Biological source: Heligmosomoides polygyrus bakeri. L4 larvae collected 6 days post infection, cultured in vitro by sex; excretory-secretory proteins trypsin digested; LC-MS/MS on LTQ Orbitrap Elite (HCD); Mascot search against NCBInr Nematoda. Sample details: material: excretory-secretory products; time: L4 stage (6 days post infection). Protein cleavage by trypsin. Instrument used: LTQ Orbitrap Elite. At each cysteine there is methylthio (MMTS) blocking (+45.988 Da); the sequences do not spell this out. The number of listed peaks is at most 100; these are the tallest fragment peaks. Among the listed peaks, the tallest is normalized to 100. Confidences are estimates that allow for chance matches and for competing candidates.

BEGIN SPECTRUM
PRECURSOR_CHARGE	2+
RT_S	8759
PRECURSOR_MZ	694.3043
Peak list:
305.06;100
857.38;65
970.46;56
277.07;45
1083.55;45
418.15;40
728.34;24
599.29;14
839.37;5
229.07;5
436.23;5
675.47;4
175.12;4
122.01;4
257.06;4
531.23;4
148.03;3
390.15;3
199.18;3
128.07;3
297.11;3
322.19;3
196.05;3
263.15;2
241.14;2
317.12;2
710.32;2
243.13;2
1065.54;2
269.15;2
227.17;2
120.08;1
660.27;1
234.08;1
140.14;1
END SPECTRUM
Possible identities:
1) [Delta:H(2)C(2)]-CELLEEYNFR [85%]
Modifications: an acetaldehyde adduct on the N-terminus
Precursor mass error: -0.5 ppm
Share of listed intensity explained: 92%
Bonds covered: 8 of 9
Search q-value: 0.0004
Neutral mass: 1386.594 Da
Annotated peaks:
b2: 305.06
y6: 857.38
y7: 970.46
a2: 277.07
y8: 1083.55
b3: 418.15
y5: 728.34
y4: 599.29
y6-H2O: 839.37
y3: 436.23
y1: 175.12
b4: 531.23
a1: 148.03
a3: 390.15
internal LL-CO: 199.18
y2: 322.19
y5-H2O: 710.32
internal EL: 243.13
y8-H2O: 1065.54
internal LL: 227.17
Imm-F: 120.08
b5: 660.27